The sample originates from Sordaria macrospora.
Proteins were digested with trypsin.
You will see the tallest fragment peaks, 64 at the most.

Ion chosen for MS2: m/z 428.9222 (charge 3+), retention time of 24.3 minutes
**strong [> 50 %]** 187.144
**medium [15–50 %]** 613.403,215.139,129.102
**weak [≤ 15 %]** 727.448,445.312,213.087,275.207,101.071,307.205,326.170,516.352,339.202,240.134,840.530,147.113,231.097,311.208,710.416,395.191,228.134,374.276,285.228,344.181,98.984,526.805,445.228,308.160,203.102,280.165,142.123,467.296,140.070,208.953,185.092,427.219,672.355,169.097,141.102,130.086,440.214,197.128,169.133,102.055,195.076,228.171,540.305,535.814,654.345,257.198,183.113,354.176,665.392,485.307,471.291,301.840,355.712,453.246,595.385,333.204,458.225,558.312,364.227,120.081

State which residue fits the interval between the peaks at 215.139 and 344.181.
The peaks are 129.042 apart, matching glutamate (E) with residue mass 129.043.

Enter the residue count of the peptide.
Residues: 12.

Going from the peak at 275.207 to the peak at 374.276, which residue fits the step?
A gap of 99.069 fits valine (V), residue mass 99.068.

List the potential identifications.
TIETLNPAAVKK
Certainty: 0.99
Competing matches: none found

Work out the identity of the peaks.
187.14 is a2, 613.40 is y6, 215.14 is b2, 129.10 is y1-H2O, 727.45 is y7, 445.31 is y4, 213.09 is int ET-H2O, 275.21 is y2, 307.21 is y6^2, 326.17 is b3-H2O, 516.35 is y5, 339.20 is int PAAV, 240.13 is int PAA, 840.53 is y8, 147.11 is y1, 231.10 is int ET, 710.42 is y7-NH3, 228.13 is int LN, 374.28 is y3, 344.18 is b3, 526.81 is y10-H2O^2, 445.23 is b4, 203.10 is int ET-CO, 467.30 is int PAAVK, 427.22 is b4-H2O, 672.36 is b6, 169.10 is int PA, 141.10 is int PA-CO, 130.09 is y1-NH3, 197.13 is b2-H2O, 102.06 is Imm-E, 228.17 is int VK, 540.31 is b5-H2O, 535.81 is y10^2, 654.35 is b6-H2O, 257.20 is y2-H2O, 354.18 is int NPAA, 471.29 is y9^2, 355.71 is y7-NH3^2, 458.23 is int ETLN, 558.31 is b5, 364.23 is y7^2